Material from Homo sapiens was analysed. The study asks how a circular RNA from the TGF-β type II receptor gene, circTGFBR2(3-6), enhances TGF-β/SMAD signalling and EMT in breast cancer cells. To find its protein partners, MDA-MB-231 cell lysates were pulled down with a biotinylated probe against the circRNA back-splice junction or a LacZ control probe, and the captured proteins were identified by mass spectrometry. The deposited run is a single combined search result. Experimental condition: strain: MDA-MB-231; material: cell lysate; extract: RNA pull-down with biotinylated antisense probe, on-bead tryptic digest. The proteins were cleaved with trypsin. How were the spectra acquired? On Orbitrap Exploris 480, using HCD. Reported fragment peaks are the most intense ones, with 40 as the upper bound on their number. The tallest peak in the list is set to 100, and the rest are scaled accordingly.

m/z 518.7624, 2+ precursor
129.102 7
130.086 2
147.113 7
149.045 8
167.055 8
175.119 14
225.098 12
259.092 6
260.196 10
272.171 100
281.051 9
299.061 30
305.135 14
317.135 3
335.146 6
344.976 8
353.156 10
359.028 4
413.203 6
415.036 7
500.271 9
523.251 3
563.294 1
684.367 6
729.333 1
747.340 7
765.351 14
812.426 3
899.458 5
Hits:
#1 HSQPLSDPR (0.99)
Elemental formula: C43H69N15O15
Precursor error: +0.5 ppm
Intensity explained: 57%
Cleavages seen: 6 of 8
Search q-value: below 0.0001
Species: Homo sapiens
Precursor neutral mass: 1035.510 Da
Fragment annotation:
129.102 7 ?
130.086 2 ?
147.113 7 ?
149.045 8 ?
167.055 8 ?
175.119 14 y1
225.098 12 b2
259.092 6 ?
260.196 10 ?
272.171 100 y2
281.051 9 ?
299.061 30 ?
305.135 14 ?
317.135 3 ?
335.146 6 b3-18
344.976 8 ?
353.156 10 b3
359.028 4 ?
413.203 6 int PLSD
415.036 7 ?
500.271 9 ?
523.251 3 ?
563.294 1 b5
684.367 6 y6
729.333 1 ?
747.340 7 b7-18
765.351 14 b7
812.426 3 y7
899.458 5 y8